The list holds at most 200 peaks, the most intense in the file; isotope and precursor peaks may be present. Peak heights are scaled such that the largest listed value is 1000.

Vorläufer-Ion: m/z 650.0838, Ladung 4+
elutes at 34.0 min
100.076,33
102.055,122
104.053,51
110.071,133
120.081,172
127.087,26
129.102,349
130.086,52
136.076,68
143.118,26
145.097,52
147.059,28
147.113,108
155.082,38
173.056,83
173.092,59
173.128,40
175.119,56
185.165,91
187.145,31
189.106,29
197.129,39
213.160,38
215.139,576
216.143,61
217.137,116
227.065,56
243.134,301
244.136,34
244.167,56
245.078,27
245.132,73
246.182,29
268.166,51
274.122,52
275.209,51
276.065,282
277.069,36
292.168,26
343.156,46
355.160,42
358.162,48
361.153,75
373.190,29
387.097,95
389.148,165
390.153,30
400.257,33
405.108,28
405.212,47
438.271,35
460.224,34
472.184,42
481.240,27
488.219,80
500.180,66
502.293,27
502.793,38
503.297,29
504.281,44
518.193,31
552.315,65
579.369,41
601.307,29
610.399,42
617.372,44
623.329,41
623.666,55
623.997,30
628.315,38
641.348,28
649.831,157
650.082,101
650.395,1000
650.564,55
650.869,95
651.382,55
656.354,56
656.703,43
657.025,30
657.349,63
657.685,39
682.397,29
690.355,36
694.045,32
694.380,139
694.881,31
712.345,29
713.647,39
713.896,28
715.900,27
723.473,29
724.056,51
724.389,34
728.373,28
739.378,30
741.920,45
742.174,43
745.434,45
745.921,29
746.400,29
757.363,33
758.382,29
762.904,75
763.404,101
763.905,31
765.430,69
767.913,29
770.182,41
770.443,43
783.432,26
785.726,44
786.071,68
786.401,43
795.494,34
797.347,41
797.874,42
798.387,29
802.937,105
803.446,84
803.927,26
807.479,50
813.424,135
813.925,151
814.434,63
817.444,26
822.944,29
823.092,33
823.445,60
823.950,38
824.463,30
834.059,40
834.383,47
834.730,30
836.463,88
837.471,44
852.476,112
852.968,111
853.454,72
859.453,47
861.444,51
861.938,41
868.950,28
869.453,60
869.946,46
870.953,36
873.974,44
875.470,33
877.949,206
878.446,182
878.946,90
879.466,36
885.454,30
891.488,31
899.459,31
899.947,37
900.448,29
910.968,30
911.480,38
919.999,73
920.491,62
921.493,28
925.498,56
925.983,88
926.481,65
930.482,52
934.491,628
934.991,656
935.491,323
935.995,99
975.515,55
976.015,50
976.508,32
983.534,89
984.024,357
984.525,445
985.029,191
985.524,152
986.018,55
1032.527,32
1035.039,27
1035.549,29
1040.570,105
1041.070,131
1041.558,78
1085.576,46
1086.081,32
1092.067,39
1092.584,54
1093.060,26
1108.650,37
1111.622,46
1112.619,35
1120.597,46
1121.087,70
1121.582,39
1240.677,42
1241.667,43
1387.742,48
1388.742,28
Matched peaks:
| m/z | ion |
|---|---|
| 934.991 | y15++ 13C |
| 934.491 | y15++ |
| 215.139 | a2 |
| 984.525 | y16++ 13C |
| 984.024 | y16++ |
| 129.102 | y1-H2O |
| 935.491 | y15++ 13C2 |
| 243.134 | b2 |
| 276.065 | int DGC |
| 877.949 | y14++ |
| 985.029 | y16++ 13C2 |
| 878.446 | y14++ 13C |
| 120.081 | imm(F) |
| 389.148 | int DGCL |
| 985.524 | y16++ 13C3 |
| 813.925 | y13++ 13C |
| 694.380 | y11++ |
| 813.424 | y13++ |
| 110.071 | imm(H) |
| 1041.070 | y17++ 13C |
| 102.055 | imm(E) |
| 147.113 | y1 |
| 1040.570 | y17++ |
| 763.404 | y12++ 13C |
| 650.082 | p++++ |
| 935.995 | y15++ 13C3 |
| 185.165 | int LV-CO |
| 878.946 | y14++ 13C2 |
| 983.534 | y8 |
| 925.983 | y15-NH3++ |
| 836.463 | y7 |
| 173.056 | int DG |
| 762.904 | y12++ |
| 765.430 | y6 |
| 136.076 | imm(Y) |
| 500.180 | b5-H2O |
| 926.481 | y15-NH3++ 13C |
| 552.315 | y4 |
| 814.434 | y13++ 13C2 |
| 216.143 | a2 13C |
| 227.065 | int ED-H2O |
| 656.354 | y16+++ |
| 975.515 | y16-NH3++ |
| 623.666 | y15+++ 13C |
| 274.122 | int GCL |
| 130.086 | y1-NH3 |
| 275.209 | y2 |
| 976.015 | y16-NH3++ 13C |
| 1387.742 | y11 |
| 358.162 | b3 |
| 405.212 | int FEK |
| 1111.622 | y9 |
| 785.726 | y20+++ |
| 837.471 | y7 13C |
| 1240.677 | y10 |
| 623.329 | y15+++ |
| 1092.067 | y18++ |
| 213.160 | int LV |
| 277.069 | int DGC 13C |
| 438.271 | y3 |
| 1112.619 | y9 13C |
| 244.136 | b2 13C |
| 694.045 | y17+++ |
| 763.905 | y12++ 13C2 |
| 518.193 | b5 |
| 694.881 | y11++ 13C |
| 623.997 | y15+++ 13C2 |
| 390.153 | int DGCL 13C |
| 373.190 | int GCLV |
| 1388.742 | y11 13C |
| 405.108 | int EDGC |
| 868.950 | y14-H2O++ |
| 245.078 | int ED |
| 481.240 | int LETH |
| 292.168 | int YK |
Proposed peptides:
1. LEDGCLVLETHFEKFANVNYKK (high)
Mods: none
Formula: C118H181N29O35S
Calculated monoisotopic mass: 2596.2996 Da
Backbone bonds with an ion: 19 of 21
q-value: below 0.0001
Organism: Akkermansia muciniphila
Measured neutral mass: 2596.306 Da
Residues the ladder does not order: L1-E2, N17-V18

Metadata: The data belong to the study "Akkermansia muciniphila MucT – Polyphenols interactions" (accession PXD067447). The sample was prepared from Akkermansia muciniphila ATCC BAA-835. Experimental condition: strain: MucT (ATCC BAA-835); material: cells; medium: basal medium; treatment: vehicle control; time: 12 h. Digestion of the proteins employed trypsin. Acquired on Orbitrap Exploris 480 with HCD.